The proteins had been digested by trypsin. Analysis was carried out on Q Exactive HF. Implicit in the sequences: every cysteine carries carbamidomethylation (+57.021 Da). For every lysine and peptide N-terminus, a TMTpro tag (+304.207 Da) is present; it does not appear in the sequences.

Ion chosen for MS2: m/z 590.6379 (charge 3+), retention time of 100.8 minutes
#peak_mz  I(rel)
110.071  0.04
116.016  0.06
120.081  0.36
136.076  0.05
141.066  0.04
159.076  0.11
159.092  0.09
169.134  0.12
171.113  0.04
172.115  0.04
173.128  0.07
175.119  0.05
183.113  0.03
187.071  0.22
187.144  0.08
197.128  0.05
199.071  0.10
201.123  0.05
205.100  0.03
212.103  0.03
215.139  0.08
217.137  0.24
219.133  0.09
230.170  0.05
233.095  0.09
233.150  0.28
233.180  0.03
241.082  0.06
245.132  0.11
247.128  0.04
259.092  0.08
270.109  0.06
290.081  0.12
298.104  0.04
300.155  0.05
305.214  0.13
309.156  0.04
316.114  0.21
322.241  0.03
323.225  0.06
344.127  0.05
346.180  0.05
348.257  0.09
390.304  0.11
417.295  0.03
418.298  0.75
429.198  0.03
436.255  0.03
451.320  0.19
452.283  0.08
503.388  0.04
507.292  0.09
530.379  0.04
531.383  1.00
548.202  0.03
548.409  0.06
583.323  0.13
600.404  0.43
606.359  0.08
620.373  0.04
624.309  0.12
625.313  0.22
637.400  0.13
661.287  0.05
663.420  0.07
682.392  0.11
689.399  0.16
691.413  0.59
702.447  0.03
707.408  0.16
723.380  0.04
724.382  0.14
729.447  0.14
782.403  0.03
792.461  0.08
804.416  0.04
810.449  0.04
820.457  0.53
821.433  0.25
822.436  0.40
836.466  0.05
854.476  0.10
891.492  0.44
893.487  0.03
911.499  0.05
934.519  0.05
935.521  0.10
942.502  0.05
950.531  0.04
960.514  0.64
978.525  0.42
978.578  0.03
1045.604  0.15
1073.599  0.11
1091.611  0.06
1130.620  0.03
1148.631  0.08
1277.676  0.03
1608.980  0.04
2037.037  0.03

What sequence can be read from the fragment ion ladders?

The precursor has m/z 590.6379 and charge 3+, which gives a neutral mass of 1768.892 Da.

b series, reading in from the N-terminus, initial value a proton (1.007):
b1 418.298: +417.291 = L/I with the terminal +304.21
b2 531.383: +113.085 = L/I
b3 691.413: +160.030 = C(+57.02)
b4 820.457: +129.044 = E
b5 891.492: +71.035 = A
b6 978.525: +87.033 = S
b7 1091.611: +113.086 = L/I
b8 1148.631: +57.020 = G
b9 1277.676: +129.045 = E
Gap from the last b ion to MH+ - H2O: 474.21 = residues left unassigned

Combined: LLCEASLGE<474.21>. These steps give only the mass of each gap. L = Leu or Ile.

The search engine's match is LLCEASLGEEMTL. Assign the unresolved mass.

The gap of 474.21 is EMTL, calculated 474.215.
Calculated mass 1768.891 Da; observed 1768.892 Da.

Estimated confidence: secure
Interpreted peaks: b2 531.38; b1 418.30; b6-H2O 960.51; b3 691.41; b4 820.46; b5 891.49; b6 978.53; y2 233.15; int GE 187.07; int GEE 316.11; cleaved tag 305.21; int CE 290.08; b7-H2O 1073.60; int AS 159.08; a1 390.30; int MT 233.10; y2-H2O 215.14; int EE 259.09; b8 1148.63; a4 792.46; int SL-CO 173.13; a3 663.42; b7 1091.61; int EE-H2O 241.08; y3-H2O 346.18; y6-H2O 661.29; int SL 201.12; int LGE 300.16; int AS-H2O 141.07; a6 950.53; int LG 171.11; int GEE-H2O 298.10; a2 503.39; int LGEE 429.20; b9 1277.68; int MT-CO 205.10; b8-H2O 1130.62; int SL-H2O 183.11